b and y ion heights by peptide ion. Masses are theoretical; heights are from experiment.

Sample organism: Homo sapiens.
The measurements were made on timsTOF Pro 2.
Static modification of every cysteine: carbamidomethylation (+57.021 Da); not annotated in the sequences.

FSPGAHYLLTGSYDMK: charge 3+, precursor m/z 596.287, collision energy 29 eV
#1 235.11; 12% <b2>
#2 278.15; 21% <y2>
#3 393.18; 12% <y3>
#4 401.18; 34% <y7^2>
#5 460.22; 63% <b5>
#6 597.28; 22% <b6>
#7 643.28; 18% <y5>
#8 664.32; 32% <y11^2>
#9 700.30; 30% <y6>
#10 728.35; 54% <y13^2>
#11 776.88; 100% <y14^2>
#12 801.34; 67% <y7>
#13 820.39; 47% <y15^2>
#14 820.87; 40% <b15^2>
#15 873.43; 23% <b8>
#16 914.43; 32% <y8>
#17 1027.51; 20% <y9>

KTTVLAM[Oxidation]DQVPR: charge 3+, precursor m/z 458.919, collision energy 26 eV
#1 272.17; 81% <y2>
#2 272.18; 23% <b5^2>
#3 371.24; 52% <y3>
#4 430.27; 43% <b4>
#5 499.30; 42% <y4>
#6 543.35; 45% <b5>
#7 614.33; 84% <y5>
#8 614.39; 100% <b6>
#9 761.36; 34% <y6>
#10 761.42; 9% <b7>
#11 832.40; 45% <y7>
#12 876.45; 9% <b8>
#13 1004.51; 37% <b9>
#14 1044.55; 33% <y9>

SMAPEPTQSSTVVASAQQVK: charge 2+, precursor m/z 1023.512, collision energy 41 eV
#1 246.18; 39% <y2>
#2 387.17; 47% <b4>
#3 516.21; 100% <b5>
#4 573.34; 24% <y5>
#5 660.37; 33% <y6>
#6 714.31; 39% <b7>
#7 731.40; 32% <y7>
#8 830.47; 26% <y8>
#9 842.37; 19% <b8>
#10 929.40; 35% <b9>
#11 929.54; 8% <y9>
#12 1204.65; 41% <y12>
#13 1216.55; 39% <b12>
#14 1386.66; 18% <b14>
#15 1530.81; 8% <y15>
#16 1672.78; 15% <b17>

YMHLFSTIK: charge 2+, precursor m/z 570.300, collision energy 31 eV
#1 260.20; 37% <y2>
#2 295.11; 10% <b2>
#3 361.24; 9% <y3>
#4 432.17; 53% <b3>
#5 448.28; 32% <y4>
#6 545.25; 41% <b4>
#7 595.34; 100% <y5>
#8 692.32; 16% <b5>
#9 708.43; 77% <y6>
#10 779.35; 20% <b6>
#11 845.49; 52% <y7>
#12 880.40; 18% <b7>
#13 976.53; 4% <y8>
#14 993.49; 13% <b8>

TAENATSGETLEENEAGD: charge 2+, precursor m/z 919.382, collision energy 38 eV
#1 262.10; 29% <y3>
#2 302.13; 27% <b3>
#3 391.15; 72% <y4>
#4 416.18; 19% <b4>
#5 487.21; 62% <b5>
#6 505.19; 55% <y5>
#7 588.26; 44% <b6>
#8 634.23; 66% <y6>
#9 675.29; 36% <b7>
#10 732.32; 24% <b8>
#11 763.27; 100% <y7>
#12 861.36; 53% <b9>
#13 876.36; 37% <y8>
#14 962.41; 35% <b10>
#15 977.41; 79% <y9>
#16 1075.49; 16% <b11>
#17 1106.45; 14% <y10>
#18 1163.47; 27% <y11>
#19 1204.53; 31% <b12>
#20 1250.50; 29% <y12>
#21 1333.58; 23% <b13>
#22 1351.55; 7% <y13>
#23 1422.59; 11% <y14>
#24 1447.62; 9% <b14>
#25 1576.66; 8% <b15>

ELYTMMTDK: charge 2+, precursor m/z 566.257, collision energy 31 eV
#1 363.19; 75% <y3>
#2 406.20; 43% <b3>
#3 494.23; 72% <y4>
#4 625.27; 100% <y5>
#5 726.32; 70% <y6>
#6 889.38; 60% <y7>

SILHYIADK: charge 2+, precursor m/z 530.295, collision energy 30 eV
#1 201.12; 23% <b2>
#2 262.14; 42% <y2>
#3 314.21; 38% <b3>
#4 333.18; 51% <y3>
#5 446.26; 30% <y4>
#6 451.27; 82% <b4>
#7 609.32; 58% <y5>
#8 614.33; 56% <b5>
#9 727.41; 28% <b6>
#10 746.38; 100% <y6>
#11 798.45; 23% <b7>
#12 859.47; 99% <y7>
#13 913.48; 40% <b8>

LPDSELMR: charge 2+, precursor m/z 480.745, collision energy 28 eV
#1 306.16; 28% <y2>
#2 326.17; 24% <b3>
#3 419.24; 40% <y3>
#4 542.25; 25% <b5>
#5 548.29; 35% <y4>
#6 635.32; 65% <y5>
#7 655.33; 51% <b6>
#8 750.35; 100% <y6>
#9 847.40; 53% <y7>

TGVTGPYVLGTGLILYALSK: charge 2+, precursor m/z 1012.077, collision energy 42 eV
#1 258.14; 100% <b3>
#2 347.23; 78% <y3>
#3 416.21; 53% <b5>
#4 418.27; 56% <y4>
#5 581.33; 59% <y5>
#6 676.33; 40% <b7>
#7 694.41; 28% <y6>
#8 775.40; 72% <b8>
#9 807.50; 75% <y7>
#10 888.48; 60% <b9>
#11 945.50; 27% <b10>
#12 977.60; 51% <y9>
#13 1078.65; 24% <y10>
#14 1135.67; 21% <y11>
#15 1216.66; 38% <b13>
#16 1248.76; 71% <y12>
#17 1329.74; 41% <b14>
#18 1347.82; 85% <y13>

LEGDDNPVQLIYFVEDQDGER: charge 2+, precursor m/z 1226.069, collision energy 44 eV
#1 719.30; 86% <y6>
#2 741.30; 66% <b7>
#3 840.37; 45% <b8>
#4 848.34; 66% <y7>
#5 947.41; 23% <y8>
#6 1081.52; 52% <b10>
#7 1094.47; 38% <y9>
#8 1194.60; 70% <b11>
#9 1357.66; 100% <b12>
#10 1483.71; 52% <y12>

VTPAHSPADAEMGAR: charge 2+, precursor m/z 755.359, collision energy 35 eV
#1 506.27; 73% <b5>
#2 593.30; 59% <b6>
#3 634.30; 92% <y6>
#4 690.36; 90% <b7>
#5 876.42; 37% <b9>
#6 917.41; 60% <y9>
#7 1004.45; 100% <y10>